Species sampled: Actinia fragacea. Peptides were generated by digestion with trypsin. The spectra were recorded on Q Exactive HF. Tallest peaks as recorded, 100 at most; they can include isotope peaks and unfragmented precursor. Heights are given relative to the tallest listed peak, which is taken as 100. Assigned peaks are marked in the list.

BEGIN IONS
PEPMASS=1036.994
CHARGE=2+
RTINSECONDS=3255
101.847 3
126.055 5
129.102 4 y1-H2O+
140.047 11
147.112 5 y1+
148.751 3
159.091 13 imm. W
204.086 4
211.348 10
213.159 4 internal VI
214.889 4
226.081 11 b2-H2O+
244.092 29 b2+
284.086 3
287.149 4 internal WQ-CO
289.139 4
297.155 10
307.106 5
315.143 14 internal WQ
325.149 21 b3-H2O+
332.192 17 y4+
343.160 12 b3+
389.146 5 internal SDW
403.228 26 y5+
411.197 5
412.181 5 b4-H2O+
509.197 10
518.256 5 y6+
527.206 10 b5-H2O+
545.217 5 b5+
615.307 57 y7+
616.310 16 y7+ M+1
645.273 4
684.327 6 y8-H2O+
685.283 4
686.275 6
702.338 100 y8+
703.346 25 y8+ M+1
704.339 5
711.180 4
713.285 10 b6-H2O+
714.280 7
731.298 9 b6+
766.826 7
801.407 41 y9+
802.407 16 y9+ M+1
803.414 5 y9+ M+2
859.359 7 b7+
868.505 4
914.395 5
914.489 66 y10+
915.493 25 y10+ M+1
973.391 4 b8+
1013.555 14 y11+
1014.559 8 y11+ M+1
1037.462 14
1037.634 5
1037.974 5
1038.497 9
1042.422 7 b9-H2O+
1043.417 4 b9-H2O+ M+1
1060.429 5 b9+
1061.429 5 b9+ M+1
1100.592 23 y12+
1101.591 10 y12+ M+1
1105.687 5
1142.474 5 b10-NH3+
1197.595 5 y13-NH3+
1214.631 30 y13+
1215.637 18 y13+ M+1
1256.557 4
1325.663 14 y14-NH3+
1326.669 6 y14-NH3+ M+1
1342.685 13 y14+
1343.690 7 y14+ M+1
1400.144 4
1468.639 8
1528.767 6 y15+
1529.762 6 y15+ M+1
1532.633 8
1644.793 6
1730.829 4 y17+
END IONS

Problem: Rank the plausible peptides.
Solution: ENVSDWQNSVIVSPDAGGAK (near certain, 99%)

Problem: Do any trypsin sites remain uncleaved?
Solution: No missed cleavages.

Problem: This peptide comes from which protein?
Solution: ribose-phosphate diphosphokinase (LOC116288621, A0A6P8H4M1, Actinia tenebrosa), residues 180 to 199.